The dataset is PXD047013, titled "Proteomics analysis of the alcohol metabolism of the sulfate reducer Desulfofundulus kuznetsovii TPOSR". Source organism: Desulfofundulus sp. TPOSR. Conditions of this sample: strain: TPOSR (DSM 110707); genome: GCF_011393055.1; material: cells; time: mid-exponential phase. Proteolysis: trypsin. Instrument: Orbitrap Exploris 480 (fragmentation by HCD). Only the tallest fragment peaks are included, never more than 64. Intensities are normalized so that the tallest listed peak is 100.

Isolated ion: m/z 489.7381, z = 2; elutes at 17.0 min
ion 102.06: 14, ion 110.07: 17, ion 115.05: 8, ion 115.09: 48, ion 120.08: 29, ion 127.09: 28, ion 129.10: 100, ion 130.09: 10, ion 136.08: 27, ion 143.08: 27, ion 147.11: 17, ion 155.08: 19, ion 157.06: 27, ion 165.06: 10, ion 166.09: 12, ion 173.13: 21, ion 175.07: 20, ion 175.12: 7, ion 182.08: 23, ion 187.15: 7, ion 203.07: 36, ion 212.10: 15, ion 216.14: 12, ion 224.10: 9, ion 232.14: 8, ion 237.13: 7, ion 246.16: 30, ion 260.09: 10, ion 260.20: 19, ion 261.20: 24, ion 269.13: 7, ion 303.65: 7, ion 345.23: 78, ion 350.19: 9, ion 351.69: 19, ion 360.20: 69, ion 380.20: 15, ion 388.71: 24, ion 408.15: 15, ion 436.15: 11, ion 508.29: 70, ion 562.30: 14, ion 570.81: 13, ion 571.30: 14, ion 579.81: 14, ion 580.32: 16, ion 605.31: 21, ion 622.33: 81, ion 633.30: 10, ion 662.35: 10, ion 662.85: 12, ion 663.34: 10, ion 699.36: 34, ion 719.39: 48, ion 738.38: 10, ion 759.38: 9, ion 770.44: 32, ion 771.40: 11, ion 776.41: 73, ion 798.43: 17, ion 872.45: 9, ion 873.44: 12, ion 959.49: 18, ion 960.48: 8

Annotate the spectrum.
ion	m/z
y3 +GRL	345.23
y4 +Y	508.29
y5 +N	622.33
y6 +P	719.39
y6++	360.20
y7 +G	776.41
y7++	388.71
b2 +SD	203.07
b3 +G	260.09
y5-NH3	605.31
y6-NH3++	351.69
y7-NH3	759.38
y7-NH3++	380.20
a2	175.07
internal-GP-CO	127.09
internal-GP	155.08
internal-PN	212.10
internal-GPN	269.13
imm(Y)	136.08

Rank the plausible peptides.
SDGPNYGRL (secure, 99%)

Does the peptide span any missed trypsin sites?
1 (after R8).

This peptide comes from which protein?
UPF0182 protein SAMN02745219_00897 (SAMN02745219_00897, A0A1M6DFG6, Desulfofundulus thermosubterraneus), residues 737 to 745.